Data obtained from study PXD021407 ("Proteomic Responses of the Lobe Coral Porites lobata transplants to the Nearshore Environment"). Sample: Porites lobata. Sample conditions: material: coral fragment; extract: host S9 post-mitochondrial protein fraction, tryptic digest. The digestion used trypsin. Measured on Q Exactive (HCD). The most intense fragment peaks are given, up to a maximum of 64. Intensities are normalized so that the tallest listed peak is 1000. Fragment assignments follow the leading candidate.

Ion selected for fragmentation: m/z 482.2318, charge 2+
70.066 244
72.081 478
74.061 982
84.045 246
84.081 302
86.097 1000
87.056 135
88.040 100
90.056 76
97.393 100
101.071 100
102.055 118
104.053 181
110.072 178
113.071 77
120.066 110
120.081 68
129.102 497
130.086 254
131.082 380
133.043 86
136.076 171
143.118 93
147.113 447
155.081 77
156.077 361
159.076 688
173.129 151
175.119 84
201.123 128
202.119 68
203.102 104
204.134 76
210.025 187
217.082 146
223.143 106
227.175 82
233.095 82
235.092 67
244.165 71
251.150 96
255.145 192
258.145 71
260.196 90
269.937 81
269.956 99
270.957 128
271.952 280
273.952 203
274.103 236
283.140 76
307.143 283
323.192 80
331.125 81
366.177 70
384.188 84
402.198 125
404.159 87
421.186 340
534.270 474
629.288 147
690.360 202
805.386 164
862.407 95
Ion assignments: imm(L/I) 86.10 | a1 74.06 | b2 159.08 | y1-H2O 129.10 | imm(V) 72.08 | y4 534.27 | y1 147.11 | a2 131.08 | y3 421.19 | imm(K-NH3) 84.08 | y2 307.14 | y1-NH3 130.09 | b3 274.10 | y6 690.36 | y7 805.39 | imm(N) 87.06 | imm(D) 88.04 | y8 862.41 | y3-NH3 404.16 | imm(C(cam)) 133.04 | b4 331.13
Best candidate: TGDGVINC(cam)K - 99%
PTMs: carbamidomethylation on C8
Elemental formula: C38H66N12O15S
Calculated mass: 962.4491 Da
Precursor mass error: -0.1 ppm
Matched intensity: 58%
Cleavages seen: 8 of 8
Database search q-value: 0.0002
Protein match: EF-hand domain-containing protein (PLOB_00019195, A0ABN8RH57)
Organism: Porites lobata
Precursor neutral mass: 962.449 Da
Stretches of unproven order: none